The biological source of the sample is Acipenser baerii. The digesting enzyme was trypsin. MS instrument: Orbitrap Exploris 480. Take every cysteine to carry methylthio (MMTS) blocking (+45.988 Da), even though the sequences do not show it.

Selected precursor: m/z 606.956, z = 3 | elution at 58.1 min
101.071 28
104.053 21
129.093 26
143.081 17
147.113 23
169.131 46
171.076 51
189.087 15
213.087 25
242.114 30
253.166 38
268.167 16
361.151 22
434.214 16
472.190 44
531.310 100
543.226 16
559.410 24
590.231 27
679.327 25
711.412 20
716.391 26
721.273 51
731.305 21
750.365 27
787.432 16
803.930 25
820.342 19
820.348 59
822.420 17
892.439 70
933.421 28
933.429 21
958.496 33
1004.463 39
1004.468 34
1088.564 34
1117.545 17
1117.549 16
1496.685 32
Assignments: 101.071 -> immonium Q | 104.053 -> immonium M | 147.113 -> y1 | 171.076 -> b2-18 | 189.087 -> b2 | 242.114 -> b3-18 | 268.167 -> int(PVA) | 472.190 -> int(PDMQ) | 679.327 -> y6 | 731.305 -> b7 | 750.365 -> y7 | 892.439 -> y9 | 1088.564 -> y11
Best hit: STAPDMQPVAAACNVAVK - 0.90
Elemental formula: C75H127N21O25S3; Calculated mass: 1817.8474 Da; Cleavages seen: 6 of 17; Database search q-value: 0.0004; From protein: Vitellogenin (EOD39_12989, A0A662YPP2); Protein positions: 593-610